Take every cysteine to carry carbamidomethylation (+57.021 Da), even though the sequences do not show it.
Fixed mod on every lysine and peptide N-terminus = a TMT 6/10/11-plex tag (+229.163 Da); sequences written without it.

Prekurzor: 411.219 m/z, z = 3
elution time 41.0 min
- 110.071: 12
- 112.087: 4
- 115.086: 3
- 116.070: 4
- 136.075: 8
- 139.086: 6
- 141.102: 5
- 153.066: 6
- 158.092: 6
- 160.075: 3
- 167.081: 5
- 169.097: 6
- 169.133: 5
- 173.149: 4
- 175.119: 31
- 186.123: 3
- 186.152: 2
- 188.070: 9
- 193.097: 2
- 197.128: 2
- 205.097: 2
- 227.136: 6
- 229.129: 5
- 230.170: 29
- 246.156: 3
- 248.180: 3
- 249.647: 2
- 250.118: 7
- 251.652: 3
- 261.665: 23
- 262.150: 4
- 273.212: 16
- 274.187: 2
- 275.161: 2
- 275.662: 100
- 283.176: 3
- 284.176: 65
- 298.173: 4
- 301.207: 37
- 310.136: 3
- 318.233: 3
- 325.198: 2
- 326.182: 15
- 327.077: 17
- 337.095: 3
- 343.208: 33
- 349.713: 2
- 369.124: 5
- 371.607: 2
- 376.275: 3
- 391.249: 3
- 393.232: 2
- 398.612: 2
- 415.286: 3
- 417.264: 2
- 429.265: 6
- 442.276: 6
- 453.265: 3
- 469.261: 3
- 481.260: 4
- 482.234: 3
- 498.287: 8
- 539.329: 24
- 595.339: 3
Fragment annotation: imm(R-NH3) = 112.087, y1-NH3 = 158.092, y1 = 175.119, y2-NH3 = 229.129, intact tag = 230.170, y2 = 246.156, a1 = 273.212, b1 = 301.207, y3-H2O = 325.198, y3-NH3 = 326.182, y3 = 343.208, b2 = 429.265, y4 = 442.276, b3-H3PO4 = 498.287, y5 = 539.329, b4-H3PO4 = 595.339
Match: AQS[Phospho]PPVPAR [near certain]
Theoretical neutral mass: 1230.6325 Da
Explained intensity: 38%
Bond coverage: 7 of 8
Protein match: Centrosome and spindle pole-associated protein 1 (CSPP1, Q1MSJ5)
Measured neutral mass: 1230.635 Da
Stretches of unproven order: S3-P4

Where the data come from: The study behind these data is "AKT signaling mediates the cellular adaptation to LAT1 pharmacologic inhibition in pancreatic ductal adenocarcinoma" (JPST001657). The sample is from Homo sapiens. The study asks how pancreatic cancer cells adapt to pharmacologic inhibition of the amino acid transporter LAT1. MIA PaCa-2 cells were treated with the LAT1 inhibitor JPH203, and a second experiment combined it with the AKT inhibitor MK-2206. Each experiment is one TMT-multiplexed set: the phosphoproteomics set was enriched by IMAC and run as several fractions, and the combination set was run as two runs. The proteins had been digested by trypsin. Analysis was carried out on Q Exactive.